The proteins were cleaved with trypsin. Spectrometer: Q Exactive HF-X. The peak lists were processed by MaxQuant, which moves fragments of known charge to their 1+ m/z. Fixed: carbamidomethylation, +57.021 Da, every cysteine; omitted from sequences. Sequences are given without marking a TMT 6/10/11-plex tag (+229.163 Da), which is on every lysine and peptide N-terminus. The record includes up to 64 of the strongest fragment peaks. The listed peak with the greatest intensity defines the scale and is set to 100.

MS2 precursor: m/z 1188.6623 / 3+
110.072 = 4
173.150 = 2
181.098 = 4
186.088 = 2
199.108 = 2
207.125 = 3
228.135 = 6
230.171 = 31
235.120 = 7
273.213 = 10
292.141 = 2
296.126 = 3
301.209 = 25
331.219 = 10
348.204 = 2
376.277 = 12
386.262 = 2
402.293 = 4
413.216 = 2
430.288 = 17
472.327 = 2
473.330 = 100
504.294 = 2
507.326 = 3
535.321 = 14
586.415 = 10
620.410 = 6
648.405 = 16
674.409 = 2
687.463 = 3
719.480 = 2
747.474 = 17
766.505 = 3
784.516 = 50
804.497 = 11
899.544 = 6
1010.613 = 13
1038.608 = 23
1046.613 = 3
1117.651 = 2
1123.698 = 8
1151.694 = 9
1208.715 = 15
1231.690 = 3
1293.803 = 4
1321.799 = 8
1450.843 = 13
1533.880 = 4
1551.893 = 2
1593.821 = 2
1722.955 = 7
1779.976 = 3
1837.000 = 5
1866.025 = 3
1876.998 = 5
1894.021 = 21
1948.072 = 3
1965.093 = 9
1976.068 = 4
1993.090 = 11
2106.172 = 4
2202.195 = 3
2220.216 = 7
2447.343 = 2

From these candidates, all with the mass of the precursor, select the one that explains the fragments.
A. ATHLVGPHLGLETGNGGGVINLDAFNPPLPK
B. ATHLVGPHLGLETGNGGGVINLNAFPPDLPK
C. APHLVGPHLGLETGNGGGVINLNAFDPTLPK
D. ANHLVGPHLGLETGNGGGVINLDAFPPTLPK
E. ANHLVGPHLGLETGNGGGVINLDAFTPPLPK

C (APHLVGPHLGLETGNGGGVINLNAFDPTLPK).

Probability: 0.99
Ion assignments: 110.072 imm. H, 181.098 int PT-H2O, 186.088 int NA, 199.108 int PT, 207.125 int PH-CO, 228.135 int IN, 230.171 cleaved tag, 235.120 int PH, 273.213 a_1+, 292.141 int GPH, 301.209 b_1+, 348.204 int PHL, 376.277 y_1+, 413.216 int NLNA, 473.330 y_2+, 504.294 int PHLVG, 507.326 a_3+, 535.321 b_3+, 586.415 y_3+, 620.410 a_4+, 648.405 b_4+, 687.463 y_4+, 719.480 a_5+, 747.474 b_5+, 766.505 y_5-H2O+, 784.516 y_5+, 804.497 b_6+, 899.544 y_6+, 1010.613 a_8+, 1038.608 b_8+, 1046.613 y_7+, 1117.651 y_8+, 1123.698 a_9+, 1151.694 b_9+, 1208.715 b_10+, 1231.690 y_9+, 1293.803 a_11+, 1321.799 b_11+, 1450.843 b_12+, 1533.880 b_13-H2O+, 1551.893 b_13+, 1722.955 b_15+, 1779.976 b_16+, 1837.000 b_17+, 1866.025 a_18+, 1876.998 b_18-NH3+, 1894.021 b_18+, 1965.093 a_19+, 1976.068 b_19-NH3+, 1993.090 b_19+, 2106.172 b_20+, 2202.195 b_21-H2O+, 2220.216 b_21+, 2447.343 b_23+